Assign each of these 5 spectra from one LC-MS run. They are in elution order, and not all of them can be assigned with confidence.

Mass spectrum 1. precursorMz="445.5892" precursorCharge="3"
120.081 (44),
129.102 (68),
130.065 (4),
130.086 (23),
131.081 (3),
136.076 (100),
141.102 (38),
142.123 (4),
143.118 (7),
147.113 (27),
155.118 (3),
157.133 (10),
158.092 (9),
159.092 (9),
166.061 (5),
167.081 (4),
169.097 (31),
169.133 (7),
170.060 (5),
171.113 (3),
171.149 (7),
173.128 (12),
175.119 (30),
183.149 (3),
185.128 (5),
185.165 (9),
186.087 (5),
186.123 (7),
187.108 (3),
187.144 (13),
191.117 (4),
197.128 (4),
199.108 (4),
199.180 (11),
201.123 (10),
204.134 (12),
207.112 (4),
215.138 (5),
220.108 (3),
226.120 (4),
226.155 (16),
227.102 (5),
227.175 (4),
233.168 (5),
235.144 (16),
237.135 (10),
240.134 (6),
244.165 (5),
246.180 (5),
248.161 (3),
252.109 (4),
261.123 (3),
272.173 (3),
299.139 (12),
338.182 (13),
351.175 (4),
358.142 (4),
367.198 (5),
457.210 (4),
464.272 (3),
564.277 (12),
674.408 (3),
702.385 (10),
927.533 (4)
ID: APAPAPKPEMVVK (99%)
Annotation:
120.081 (44) <unknown>,
129.102 (68) <y1-H2O>,
130.065 (4) <unknown>,
130.086 (23) <y1-NH3>,
131.081 (3) <unknown>,
136.076 (100) <unknown>,
141.102 (38) <a2>,
142.123 (4) <unknown>,
143.118 (7) <unknown>,
147.113 (27) <y1>,
155.118 (3) <unknown>,
157.133 (10) <unknown>,
158.092 (9) <unknown>,
159.092 (9) <unknown>,
166.061 (5) <unknown>,
167.081 (4) <unknown>,
169.097 (31) <b2>,
169.133 (7) <unknown>,
170.060 (5) <unknown>,
171.113 (3) <unknown>,
171.149 (7) <unknown>,
173.128 (12) <y3²⁺>,
175.119 (30) <unknown>,
183.149 (3) <unknown>,
185.128 (5) <unknown>,
185.165 (9) <unknown>,
186.087 (5) <unknown>,
186.123 (7) <unknown>,
187.108 (3) <unknown>,
187.144 (13) <unknown>,
191.117 (4) <unknown>,
197.128 (4) <unknown>,
199.108 (4) <unknown>,
199.180 (11) <unknown>,
201.123 (10) <unknown>,
204.134 (12) <unknown>,
207.112 (4) <unknown>,
215.138 (5) <unknown>,
220.108 (3) <unknown>,
226.120 (4) <unknown>,
226.155 (16) <unknown>,
227.102 (5) <unknown>,
227.175 (4) <unknown>,
233.168 (5) <unknown>,
235.144 (16) <unknown>,
237.135 (10) <unknown>,
240.134 (6) <b3>,
244.165 (5) <unknown>,
246.180 (5) <y2>,
248.161 (3) <unknown>,
252.109 (4) <unknown>,
261.123 (3) <unknown>,
272.173 (3) <unknown>,
299.139 (12) <unknown>,
338.182 (13) <unknown>,
351.175 (4) <unknown>,
358.142 (4) <int(PEM)>,
367.198 (5) <unknown>,
457.210 (4) <int(PEMV)>,
464.272 (3) <y8²⁺>,
564.277 (12) <unknown>,
674.408 (3) <unknown>,
702.385 (10) <y6>,
927.533 (4) <y8>

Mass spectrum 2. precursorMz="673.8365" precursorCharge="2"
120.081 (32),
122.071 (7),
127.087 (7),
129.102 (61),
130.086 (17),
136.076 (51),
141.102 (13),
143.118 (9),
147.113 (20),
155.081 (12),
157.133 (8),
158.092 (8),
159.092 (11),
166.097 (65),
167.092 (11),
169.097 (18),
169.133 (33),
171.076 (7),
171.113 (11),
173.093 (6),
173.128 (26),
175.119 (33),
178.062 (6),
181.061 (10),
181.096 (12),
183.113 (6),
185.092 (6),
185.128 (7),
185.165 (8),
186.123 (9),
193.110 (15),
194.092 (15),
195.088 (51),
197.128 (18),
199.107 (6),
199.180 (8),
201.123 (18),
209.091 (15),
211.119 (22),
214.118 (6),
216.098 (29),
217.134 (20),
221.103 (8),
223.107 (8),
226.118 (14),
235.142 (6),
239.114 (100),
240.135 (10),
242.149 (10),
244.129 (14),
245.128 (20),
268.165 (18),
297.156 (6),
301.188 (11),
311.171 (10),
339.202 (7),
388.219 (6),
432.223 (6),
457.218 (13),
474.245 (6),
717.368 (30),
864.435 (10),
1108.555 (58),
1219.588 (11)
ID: HTPFFPGYRPQ (70%)
Annotation:
120.081 (32) <imm F>,
122.071 (7) <unknown>,
127.087 (7) <unknown>,
129.102 (61) <unknown>,
130.086 (17) <unknown>,
136.076 (51) <imm Y>,
141.102 (13) <unknown>,
143.118 (9) <unknown>,
147.113 (20) <unknown>,
155.081 (12) <unknown>,
157.133 (8) <unknown>,
158.092 (8) <unknown>,
159.092 (11) <unknown>,
166.097 (65) <unknown>,
167.092 (11) <unknown>,
169.097 (18) <unknown>,
169.133 (33) <unknown>,
171.076 (7) <unknown>,
171.113 (11) <unknown>,
173.093 (6) <unknown>,
173.128 (26) <unknown>,
175.119 (33) <unknown>,
178.062 (6) <unknown>,
181.061 (10) <unknown>,
181.096 (12) <unknown>,
183.113 (6) <unknown>,
185.092 (6) <unknown>,
185.128 (7) <unknown>,
185.165 (8) <unknown>,
186.123 (9) <unknown>,
193.110 (15) <unknown>,
194.092 (15) <unknown>,
195.088 (51) <unknown>,
197.128 (18) <unknown>,
199.107 (6) <unknown>,
199.180 (8) <unknown>,
201.123 (18) <unknown>,
209.091 (15) <unknown>,
211.119 (22) <a2>,
214.118 (6) <unknown>,
216.098 (29) <unknown>,
217.134 (20) <unknown>,
221.103 (8) <b2-H2O>,
223.107 (8) <unknown>,
226.118 (14) <y2-H2O>,
235.142 (6) <unknown>,
239.114 (100) <b2>,
240.135 (10) <unknown>,
242.149 (10) <unknown>,
244.129 (14) <y2>,
245.128 (20) <unknown>,
268.165 (18) <unknown>,
297.156 (6) <unknown>,
301.188 (11) <unknown>,
311.171 (10) <unknown>,
339.202 (7) <unknown>,
388.219 (6) <unknown>,
432.223 (6) <unknown>,
457.218 (13) <unknown>,
474.245 (6) <int(PGYR)>,
717.368 (30) <y6>,
864.435 (10) <y7>,
1108.555 (58) <y9>,
1219.588 (11) <unknown>

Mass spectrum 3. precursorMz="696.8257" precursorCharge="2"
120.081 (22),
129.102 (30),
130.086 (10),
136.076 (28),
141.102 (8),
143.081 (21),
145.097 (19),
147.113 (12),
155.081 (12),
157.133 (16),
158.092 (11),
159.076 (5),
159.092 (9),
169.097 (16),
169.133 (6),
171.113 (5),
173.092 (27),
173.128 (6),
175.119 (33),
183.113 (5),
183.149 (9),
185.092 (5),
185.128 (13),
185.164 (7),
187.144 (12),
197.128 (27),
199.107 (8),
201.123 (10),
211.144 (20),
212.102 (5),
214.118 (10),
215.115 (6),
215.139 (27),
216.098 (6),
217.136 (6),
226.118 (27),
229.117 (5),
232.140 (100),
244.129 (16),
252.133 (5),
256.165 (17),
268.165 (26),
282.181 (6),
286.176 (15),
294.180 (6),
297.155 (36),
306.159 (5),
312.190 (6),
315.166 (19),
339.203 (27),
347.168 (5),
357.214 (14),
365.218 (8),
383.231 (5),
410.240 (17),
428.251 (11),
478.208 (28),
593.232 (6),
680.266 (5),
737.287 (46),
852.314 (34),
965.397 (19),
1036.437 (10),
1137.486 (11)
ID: AAITALN[Deamidated]GSDMDGR (99%)
Annotation:
120.081 (22) <unknown>,
129.102 (30) <unknown>,
130.086 (10) <unknown>,
136.076 (28) <unknown>,
141.102 (8) <unknown>,
143.081 (21) <b2>,
145.097 (19) <int(TA-CO)>,
147.113 (12) <unknown>,
155.081 (12) <int(TA-H2O)>,
157.133 (16) <int(AI-CO)>,
158.092 (11) <y1-NH3>,
159.076 (5) <unknown>,
159.092 (9) <unknown>,
169.097 (16) <unknown>,
169.133 (6) <unknown>,
171.113 (5) <unknown>,
173.092 (27) <int(TA)>,
173.128 (6) <unknown>,
175.119 (33) <y1>,
183.113 (5) <unknown>,
183.149 (9) <unknown>,
185.092 (5) <unknown>,
185.128 (13) <int(AI)>,
185.164 (7) <unknown>,
187.144 (12) <int(IT-CO)>,
197.128 (27) <int(IT-H2O)>,
199.107 (8) <unknown>,
201.123 (10) <int(LN[Deamidated]-CO)>,
211.144 (20) <unknown>,
212.102 (5) <unknown>,
214.118 (10) <unknown>,
215.115 (6) <y2-NH3>,
215.139 (27) <int(IT)>,
216.098 (6) <unknown>,
217.136 (6) <unknown>,
226.118 (27) <unknown>,
229.117 (5) <int(LN[Deamidated])>,
232.140 (100) <y2>,
244.129 (16) <unknown>,
252.133 (5) <unknown>,
256.165 (17) <b3>,
268.165 (26) <int(AIT-H2O)>,
282.181 (6) <unknown>,
286.176 (15) <int(AIT)>,
294.180 (6) <unknown>,
297.155 (36) <unknown>,
306.159 (5) <unknown>,
312.190 (6) <unknown>,
315.166 (19) <unknown>,
339.203 (27) <b4-H2O>,
347.168 (5) <y3>,
357.214 (14) <b4>,
365.218 (8) <unknown>,
383.231 (5) <unknown>,
410.240 (17) <b5-H2O>,
428.251 (11) <b5>,
478.208 (28) <y4>,
593.232 (6) <y5>,
680.266 (5) <y6>,
737.287 (46) <y7>,
852.314 (34) <y8>,
965.397 (19) <y9>,
1036.437 (10) <y10>,
1137.486 (11) <y11>

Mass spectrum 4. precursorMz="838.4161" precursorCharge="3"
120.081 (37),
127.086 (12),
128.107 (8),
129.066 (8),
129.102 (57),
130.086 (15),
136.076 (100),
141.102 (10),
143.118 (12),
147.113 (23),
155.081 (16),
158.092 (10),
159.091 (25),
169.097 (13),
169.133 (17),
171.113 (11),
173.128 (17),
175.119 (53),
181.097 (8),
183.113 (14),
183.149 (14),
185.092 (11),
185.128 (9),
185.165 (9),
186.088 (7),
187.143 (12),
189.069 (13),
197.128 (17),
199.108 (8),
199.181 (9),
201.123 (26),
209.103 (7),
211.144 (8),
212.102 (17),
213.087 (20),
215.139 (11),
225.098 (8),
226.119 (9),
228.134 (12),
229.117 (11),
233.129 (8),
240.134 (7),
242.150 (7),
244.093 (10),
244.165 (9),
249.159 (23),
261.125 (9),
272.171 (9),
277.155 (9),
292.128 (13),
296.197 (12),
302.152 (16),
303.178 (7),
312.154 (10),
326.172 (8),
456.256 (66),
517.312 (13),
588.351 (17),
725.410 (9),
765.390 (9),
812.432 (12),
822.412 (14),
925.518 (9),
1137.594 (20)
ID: VTIWGN[Deamidated]HSSTQYPDLSHATIGAR at M+1 (50%) / VTIWGNHSSTQYPDLSHATIGAR at M+2 (40%)
The extra dalton could be deamidation or an isotope peak.
Annotation for the leading candidate:
120.081 (37) <unknown>,
127.086 (12) <unknown>,
128.107 (8) <unknown>,
129.066 (8) <unknown>,
129.102 (57) <unknown>,
130.086 (15) <unknown>,
136.076 (100) <imm Y>,
141.102 (10) <unknown>,
143.118 (12) <unknown>,
147.113 (23) <unknown>,
155.081 (16) <unknown>,
158.092 (10) <y1-NH3>,
159.091 (25) <imm W>,
169.097 (13) <unknown>,
169.133 (17) <unknown>,
171.113 (11) <unknown>,
173.128 (17) <a2>,
175.119 (53) <y1>,
181.097 (8) <unknown>,
183.113 (14) <b2-H2O>,
183.149 (14) <unknown>,
185.092 (11) <unknown>,
185.128 (9) <unknown>,
185.165 (9) <unknown>,
186.088 (7) <unknown>,
187.143 (12) <unknown>,
189.069 (13) <unknown>,
197.128 (17) <unknown>,
199.108 (8) <unknown>,
199.181 (9) <unknown>,
201.123 (26) <b2>,
209.103 (7) <unknown>,
211.144 (8) <unknown>,
212.102 (17) <unknown>,
213.087 (20) <unknown>,
215.139 (11) <unknown>,
225.098 (8) <unknown>,
226.119 (9) <unknown>,
228.134 (12) <unknown>,
229.117 (11) <unknown>,
233.129 (8) <unknown>,
240.134 (7) <unknown>,
242.150 (7) <int(IGA)>,
244.093 (10) <unknown>,
244.165 (9) <unknown>,
249.159 (23) <unknown>,
261.125 (9) <unknown>,
272.171 (9) <unknown>,
277.155 (9) <unknown>,
292.128 (13) <unknown>,
296.197 (12) <b3-H2O>,
302.152 (16) <unknown>,
303.178 (7) <y3>,
312.154 (10) <unknown>,
326.172 (8) <int(PDL)>,
456.256 (66) <unknown>,
517.312 (13) <y5>,
588.351 (17) <y6>,
725.410 (9) <y7>,
765.390 (9) <y14²⁺>,
812.432 (12) <y8>,
822.412 (14) <unknown>,
925.518 (9) <y9>,
1137.594 (20) <y11>

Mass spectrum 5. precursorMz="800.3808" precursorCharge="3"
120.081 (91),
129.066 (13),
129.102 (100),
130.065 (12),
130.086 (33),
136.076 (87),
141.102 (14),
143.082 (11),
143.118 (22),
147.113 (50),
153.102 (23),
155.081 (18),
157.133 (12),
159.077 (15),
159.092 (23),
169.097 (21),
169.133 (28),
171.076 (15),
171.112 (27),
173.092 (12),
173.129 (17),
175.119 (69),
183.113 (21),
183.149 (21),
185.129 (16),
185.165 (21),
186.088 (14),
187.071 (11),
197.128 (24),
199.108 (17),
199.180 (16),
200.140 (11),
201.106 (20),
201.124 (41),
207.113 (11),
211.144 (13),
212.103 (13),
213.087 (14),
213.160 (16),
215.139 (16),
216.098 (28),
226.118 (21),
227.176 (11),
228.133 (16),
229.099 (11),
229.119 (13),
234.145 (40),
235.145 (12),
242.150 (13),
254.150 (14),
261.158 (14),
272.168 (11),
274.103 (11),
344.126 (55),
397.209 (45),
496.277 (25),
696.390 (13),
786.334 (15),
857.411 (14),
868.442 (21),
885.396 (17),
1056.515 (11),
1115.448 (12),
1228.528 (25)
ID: IGDDNDRVPMDISTGDTVVYSK at M+2 (99%)
Annotation:
120.081 (91) <unknown>,
129.066 (13) <unknown>,
129.102 (100) <y1-H2O>,
130.065 (12) <unknown>,
130.086 (33) <y1-NH3>,
136.076 (87) <imm Y>,
141.102 (14) <unknown>,
143.082 (11) <unknown>,
143.118 (22) <a2>,
147.113 (50) <y1>,
153.102 (23) <b2-H2O>,
155.081 (18) <unknown>,
157.133 (12) <unknown>,
159.077 (15) <unknown>,
159.092 (23) <unknown>,
169.097 (21) <unknown>,
169.133 (28) <unknown>,
171.076 (15) <unknown>,
171.112 (27) <b2>,
173.092 (12) <unknown>,
173.129 (17) <unknown>,
175.119 (69) <unknown>,
183.113 (21) <unknown>,
183.149 (21) <unknown>,
185.129 (16) <unknown>,
185.165 (21) <unknown>,
186.088 (14) <unknown>,
187.071 (11) <unknown>,
197.128 (24) <unknown>,
199.108 (17) <y3²⁺>,
199.180 (16) <unknown>,
200.140 (11) <unknown>,
201.106 (20) <unknown>,
201.124 (41) <unknown>,
207.113 (11) <unknown>,
211.144 (13) <unknown>,
212.103 (13) <unknown>,
213.087 (14) <unknown>,
213.160 (16) <unknown>,
215.139 (16) <unknown>,
216.098 (28) <unknown>,
226.118 (21) <unknown>,
227.176 (11) <unknown>,
228.133 (16) <unknown>,
229.099 (11) <unknown>,
229.119 (13) <unknown>,
234.145 (40) <y2>,
235.145 (12) <unknown>,
242.150 (13) <unknown>,
254.150 (14) <unknown>,
261.158 (14) <unknown>,
272.168 (11) <unknown>,
274.103 (11) <int(TGD)>,
344.126 (55) <int(PMD)>,
397.209 (45) <y3>,
496.277 (25) <y4>,
696.390 (13) <y6>,
786.334 (15) <b7>,
857.411 (14) <unknown>,
868.442 (21) <y8>,
885.396 (17) <unknown>,
1056.515 (11) <y10>,
1115.448 (12) <unknown>,
1228.528 (25) <b11>

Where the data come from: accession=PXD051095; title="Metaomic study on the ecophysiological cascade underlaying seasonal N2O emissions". Bead-beating in TEAB/NaDOC/B-PER, TCA precipitation, urea, DTT/IAA, trypsin digestion, HLB SPE; nanoLC C18 150-min gradient on Q Exactive Plus, DDA top10 HCD. Protease used: trypsin. Spectra were acquired by HCD fragmentation; the instrument was Q Exactive Plus.